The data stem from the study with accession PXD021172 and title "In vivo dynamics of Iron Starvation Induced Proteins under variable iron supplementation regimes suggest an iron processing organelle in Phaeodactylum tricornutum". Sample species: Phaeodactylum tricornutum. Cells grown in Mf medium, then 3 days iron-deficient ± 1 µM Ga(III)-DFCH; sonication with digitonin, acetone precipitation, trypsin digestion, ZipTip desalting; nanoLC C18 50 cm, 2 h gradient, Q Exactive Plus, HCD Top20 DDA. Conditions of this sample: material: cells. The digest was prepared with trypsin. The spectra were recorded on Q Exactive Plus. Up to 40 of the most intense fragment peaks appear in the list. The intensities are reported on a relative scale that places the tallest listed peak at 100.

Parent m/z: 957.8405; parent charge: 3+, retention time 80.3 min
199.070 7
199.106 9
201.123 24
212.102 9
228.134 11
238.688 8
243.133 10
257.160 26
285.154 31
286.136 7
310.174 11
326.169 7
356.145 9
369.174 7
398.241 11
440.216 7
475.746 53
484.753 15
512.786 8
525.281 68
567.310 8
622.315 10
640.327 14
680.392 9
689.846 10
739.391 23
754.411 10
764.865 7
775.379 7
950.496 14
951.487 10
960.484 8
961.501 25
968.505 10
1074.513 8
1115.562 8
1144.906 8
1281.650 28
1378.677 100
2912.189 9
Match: TPVDGAVVQTVVDLVPEENTQLSGLYK (confidence 90%)
Mods: none | Molecular formula: C127H207N31O44 | Calculated monoisotopic mass: 2870.4913 Da | Intensity explained: 45% | Order not fixed by the main ion series: T1-P2, V3-V7, Q9-T10, V11-D13, L14-V15, P16-Q21, S23-L25, Y26-K27
Assignments: 1378.677 y12, 1281.650 b13, 739.391 b8, 950.496 b10-H2O, 640.327 b7, 398.241 int(AVVQ), 310.174 y2, 228.134 int(GAV), 689.846 y12 2+, 968.505 b10, 951.487 b10-NH3, 622.315 b7-H2O, 356.145 int(PEE), 199.106 b2, 680.392 y6, 567.310 y5, 326.169 int(VPE), 369.174 int(PVDG)